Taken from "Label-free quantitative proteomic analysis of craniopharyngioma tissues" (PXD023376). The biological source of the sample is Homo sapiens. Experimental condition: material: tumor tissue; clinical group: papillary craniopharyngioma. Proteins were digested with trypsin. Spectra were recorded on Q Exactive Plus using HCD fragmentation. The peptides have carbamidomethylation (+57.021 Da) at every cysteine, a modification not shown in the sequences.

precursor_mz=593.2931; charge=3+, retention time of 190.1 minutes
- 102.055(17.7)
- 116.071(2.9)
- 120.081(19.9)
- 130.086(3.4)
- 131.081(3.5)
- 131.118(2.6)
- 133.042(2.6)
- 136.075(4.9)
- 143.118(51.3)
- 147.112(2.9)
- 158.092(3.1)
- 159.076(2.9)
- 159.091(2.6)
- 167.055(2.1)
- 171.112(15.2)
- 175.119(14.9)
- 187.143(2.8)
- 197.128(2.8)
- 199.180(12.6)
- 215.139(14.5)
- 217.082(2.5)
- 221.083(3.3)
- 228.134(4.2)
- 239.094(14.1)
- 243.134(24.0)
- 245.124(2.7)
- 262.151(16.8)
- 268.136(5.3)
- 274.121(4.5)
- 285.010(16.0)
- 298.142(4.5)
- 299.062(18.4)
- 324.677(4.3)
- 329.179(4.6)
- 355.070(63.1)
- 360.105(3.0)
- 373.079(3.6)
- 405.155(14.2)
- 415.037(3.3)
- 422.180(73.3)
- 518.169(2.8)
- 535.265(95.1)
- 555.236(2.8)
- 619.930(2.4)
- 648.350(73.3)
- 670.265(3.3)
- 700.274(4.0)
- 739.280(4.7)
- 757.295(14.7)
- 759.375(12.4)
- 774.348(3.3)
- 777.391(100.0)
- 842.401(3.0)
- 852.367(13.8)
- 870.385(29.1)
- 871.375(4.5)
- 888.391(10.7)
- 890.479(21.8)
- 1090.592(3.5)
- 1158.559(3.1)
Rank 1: GLGTDEDSLIEIICSR, 99%
Molecular formula: C73H124N20O29S | Precursor mass error: +0.6 ppm | Intensity explained: 74% | Measured neutral mass: 1776.857 Da
Fragment annotation: E immonium = 102.055, int(GT-CO) = 131.081, C(cam) immonium = 133.042, a2 = 143.118, y1-NH3 = 158.092, int(GT) = 159.076, b2 = 171.112, y1 = 175.119, int(IE-CO) = 215.139, int(TD) = 217.082, b3 = 228.134, int(IE) = 243.134, y2-NH3 = 245.124, y2 = 262.151, y4²⁺ = 268.136, int(IC) = 274.121, y5²⁺ = 324.677, b4 = 329.179, int(DED) = 360.105, y3-NH3 = 405.155, y3 = 422.180, y4 = 535.265, b6-H2O = 555.236, y5 = 648.350, b7-H2O = 670.265, b8-H2O = 757.295, y6-H2O = 759.375, y6 = 777.391, b9-H2O = 870.385, b9 = 888.391, y7 = 890.479, y9 = 1090.592